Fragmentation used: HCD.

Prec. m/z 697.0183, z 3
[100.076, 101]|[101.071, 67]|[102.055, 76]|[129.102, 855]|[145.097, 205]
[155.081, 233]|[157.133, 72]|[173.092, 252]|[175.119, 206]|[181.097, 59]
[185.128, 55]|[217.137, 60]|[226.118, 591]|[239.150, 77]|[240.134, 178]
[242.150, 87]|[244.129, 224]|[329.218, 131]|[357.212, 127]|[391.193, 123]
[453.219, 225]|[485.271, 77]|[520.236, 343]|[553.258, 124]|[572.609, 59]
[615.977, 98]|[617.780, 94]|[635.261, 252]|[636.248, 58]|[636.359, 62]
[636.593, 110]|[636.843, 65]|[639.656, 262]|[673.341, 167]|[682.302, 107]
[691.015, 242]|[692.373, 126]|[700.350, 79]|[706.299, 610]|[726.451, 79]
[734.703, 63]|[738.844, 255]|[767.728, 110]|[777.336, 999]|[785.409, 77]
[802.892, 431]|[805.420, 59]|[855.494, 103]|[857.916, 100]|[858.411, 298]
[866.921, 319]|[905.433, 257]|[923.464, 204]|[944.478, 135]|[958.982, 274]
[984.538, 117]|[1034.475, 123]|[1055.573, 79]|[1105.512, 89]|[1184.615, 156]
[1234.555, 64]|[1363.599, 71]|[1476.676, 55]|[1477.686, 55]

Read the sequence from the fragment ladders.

The precursor ion (m/z 697.0183, charge 3+) has a neutral mass of 2088.033 Da.

y series, C-terminal end first, starting from the mass of water plus a proton (19.018):
y1 175.119: +156.101 = R
y3 391.193: +216.074 = a gap that may be D + T, or E + S (this step gives no order)
y4 520.236: +129.043 = E
y5 635.261: +115.025 = D
y6 706.299: +71.038 = A
y7 777.336: +71.037 = A
y8 905.433: +128.097 = K
y9 1034.475: +129.042 = E
y10 1105.512: +71.037 = A
y11 1234.555: +129.043 = E
y12 1363.599: +129.044 = E
y13 1476.676: +113.077 = L/I
Step from the last y ion to MH+: 612.36 = a gap of unknown composition

b ions in order from the N-terminus, measured from a proton (1.007):
b2 173.092: +172.085 = a gap that may be A + T (this step gives no order)
b3 244.129: +71.037 = A
b4 357.212: +113.083 = L/I
b5 485.271: +128.059 = Q
b7 726.451: +241.180 = a gap that may be K + L/I (this step gives no order)
b8 855.494: +129.043 = E
b9 984.538: +129.044 = E
b10 1055.573: +71.035 = A
b11 1184.615: +129.042 = E

Given the precursor mass, the b ion at 485.271 and the y ion at 1476.676 break bonds that are 128.10 apart: K

Combined: (172.085 Da)ALQKLEEAEKAADE(216.074 Da)R. These steps give only the mass of each gap. Leu and Ile weigh the same, so both are written L.

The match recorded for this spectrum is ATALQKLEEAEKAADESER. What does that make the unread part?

The gap of 172.085 is AT, calculated 172.085.
The gap of 216.074 is SE, calculated 216.075.
Peptide mass: 2088.033 Da (calculated).

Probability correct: 99%
Fragment ions:
imm(Q)	101.071
imm(E)	102.055
a2	145.097
b2-H2O	155.081
internal AL-CO	157.133
b2	173.092
y1	175.119
internal AL	185.128
b3-H2O	226.118
internal LQ	242.150
b3	244.129
a4	329.218
b4	357.212
y3	391.193
y8^2	453.219
b5	485.271
y4	520.236
y10^2	553.258
y16^3	615.977
y11^2	617.780
y5	635.261
y17^3	639.656
y18^3	673.341
y12^2	682.302
precursor-H2O^3	691.015
b13^2	692.373
y6	706.299
b7	726.451
y13^2	738.844
y7	777.336
b15^2	785.409
y14^2	802.892
b8	855.494
y15-H2O^2	857.916
y15-NH3^2	858.411
y15^2	866.921
y8	905.433
y16^2	923.464
y17^2	958.982
b9	984.538
y9	1034.475
b10	1055.573
y10	1105.512
b11	1184.615
y11	1234.555
y12	1363.599
y13	1476.676
y13 isotope	1477.686